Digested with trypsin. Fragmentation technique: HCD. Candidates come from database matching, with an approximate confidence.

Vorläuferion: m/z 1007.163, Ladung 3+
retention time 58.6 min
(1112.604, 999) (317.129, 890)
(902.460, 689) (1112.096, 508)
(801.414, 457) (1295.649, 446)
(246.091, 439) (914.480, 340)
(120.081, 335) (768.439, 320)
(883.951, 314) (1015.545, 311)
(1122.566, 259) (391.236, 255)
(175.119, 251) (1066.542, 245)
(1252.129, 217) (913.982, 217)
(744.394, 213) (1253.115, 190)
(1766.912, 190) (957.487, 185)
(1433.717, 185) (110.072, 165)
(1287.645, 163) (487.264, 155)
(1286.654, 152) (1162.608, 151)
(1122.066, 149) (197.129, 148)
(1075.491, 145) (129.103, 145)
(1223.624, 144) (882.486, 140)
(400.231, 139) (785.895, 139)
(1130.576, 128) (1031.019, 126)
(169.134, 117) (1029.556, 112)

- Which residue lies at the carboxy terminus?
  It is arginine (R).

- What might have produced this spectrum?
  MNAISGWQAFFPVHFQEFNPALSPQR
Conf.: 0.99
Other possibilities: nothing close

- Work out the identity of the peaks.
  y1 175.119, y3 400.231, y4 487.264, y7 768.439, y8 882.486, y9 1029.556, y11 1286.654, y12 1433.717, y13(2+) 785.895, y15 1766.912, y15(2+) 883.951, y16(2+) 957.487, y17(2+) 1031.019, y18(2+) 1066.542, y19(2+) 1130.576, y20(2+) 1223.624, y21(2+) 1252.129, y22(2+) 1295.649, b2 246.091, b3 317.129, y19-NH3(2+) 1122.066, internal PV-CO 169.134, internal PV 197.129, imm. H 110.072, imm. F 120.081, y19-NH3(2+) iso1 1122.566

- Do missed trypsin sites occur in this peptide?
  Zero missed sites.

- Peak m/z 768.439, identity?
  At m/z 768.439: y7, corresponding to the last 7 residues (PALSPQR), charge 1+.

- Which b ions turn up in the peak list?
  b2 and b3.